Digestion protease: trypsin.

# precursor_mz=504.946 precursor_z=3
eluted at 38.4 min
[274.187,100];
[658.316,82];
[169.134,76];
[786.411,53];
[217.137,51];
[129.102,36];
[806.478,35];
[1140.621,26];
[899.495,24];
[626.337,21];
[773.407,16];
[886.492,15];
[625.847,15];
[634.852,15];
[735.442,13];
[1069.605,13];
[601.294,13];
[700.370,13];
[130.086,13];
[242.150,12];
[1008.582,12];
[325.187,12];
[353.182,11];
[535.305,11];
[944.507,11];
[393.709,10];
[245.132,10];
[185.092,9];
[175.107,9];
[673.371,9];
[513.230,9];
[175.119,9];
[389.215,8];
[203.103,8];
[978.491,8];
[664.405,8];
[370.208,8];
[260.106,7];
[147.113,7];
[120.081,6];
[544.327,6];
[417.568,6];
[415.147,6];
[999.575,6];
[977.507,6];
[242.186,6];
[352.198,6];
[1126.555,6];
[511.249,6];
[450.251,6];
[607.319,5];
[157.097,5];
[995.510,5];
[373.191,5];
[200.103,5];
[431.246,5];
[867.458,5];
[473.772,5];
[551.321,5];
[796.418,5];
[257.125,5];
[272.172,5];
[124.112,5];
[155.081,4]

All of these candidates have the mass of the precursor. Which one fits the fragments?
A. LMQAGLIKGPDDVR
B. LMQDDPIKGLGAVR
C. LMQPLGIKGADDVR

Choose A, LMQAGLIKGPDDVR.

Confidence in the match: very strong, 99%
Peak assignments: 175.12 (y1), 274.19 (y2), 389.22 (y3), 601.29 (y5), 658.32 (y6), 786.41 (y7), 393.71 (y7^2), 899.50 (y8), 450.25 (y8^2), 1069.61 (y10), 535.31 (y10^2), 634.85 (y12^2), 700.37 (y13^2), 245.13 (b2), 373.19 (b3), 625.85 (y12-H2O^2), 626.34 (y12-NH3^2), 217.14 (a2), 155.08 (int GP), 200.10 (int QA), 242.15 (int AGL), 242.19 (int IK), 257.13 (int QAG), 260.11 (int MQ), 370.21 (int QAGL)